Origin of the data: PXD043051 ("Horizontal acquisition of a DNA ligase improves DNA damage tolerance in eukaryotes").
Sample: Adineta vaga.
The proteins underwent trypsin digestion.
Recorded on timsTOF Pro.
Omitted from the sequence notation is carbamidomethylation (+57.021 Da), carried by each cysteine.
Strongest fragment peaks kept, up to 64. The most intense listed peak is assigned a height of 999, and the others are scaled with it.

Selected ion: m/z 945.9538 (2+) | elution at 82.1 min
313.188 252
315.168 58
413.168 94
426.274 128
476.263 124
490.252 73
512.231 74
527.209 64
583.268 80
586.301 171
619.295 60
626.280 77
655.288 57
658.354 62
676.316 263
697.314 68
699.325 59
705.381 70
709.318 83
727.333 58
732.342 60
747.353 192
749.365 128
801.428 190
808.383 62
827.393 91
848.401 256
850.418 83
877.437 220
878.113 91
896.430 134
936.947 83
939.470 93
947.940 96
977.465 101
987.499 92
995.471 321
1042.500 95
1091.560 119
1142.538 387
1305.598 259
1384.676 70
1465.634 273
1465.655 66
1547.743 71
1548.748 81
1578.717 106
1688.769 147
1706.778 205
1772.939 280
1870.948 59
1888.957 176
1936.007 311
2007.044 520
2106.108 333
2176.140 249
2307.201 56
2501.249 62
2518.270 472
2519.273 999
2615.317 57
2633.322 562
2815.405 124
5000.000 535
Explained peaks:
490.25: y4
619.30: y5
676.32: y6
747.35: y7
848.40: y8
995.47: y9
1142.54: y10
1305.60: y11
1465.63: y12
1578.72: y13
1706.78: y14
313.19: b3
426.27: b4
586.30: b5
749.37: b6
896.43: b7
977.47: y9-H2O
1688.77: y14-H2O
732.34: b6-NH3
936.95: parent-H2O^2
Top hit: ALQLCYFFTAGEDEVK [near certain]
Mods: only the fixed ones | Elemental formula: C86H127N19O27S | Mass error: +3.2 ppm | Share of listed intensity explained: 33% | Bond coverage: 11 of 15 | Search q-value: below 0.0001 | Precursor neutral mass: 1889.893 Da
Likely also present: SINPDEAVAYGAAVQAAILTGDKSEDVK, 3+, precursor 944.82. Ions: b3 315.17, y6 705.38, y10 1091.56, y18 1772.94, y19 1936.01, y20 2007.04, y21 2106.11, y25 2518.27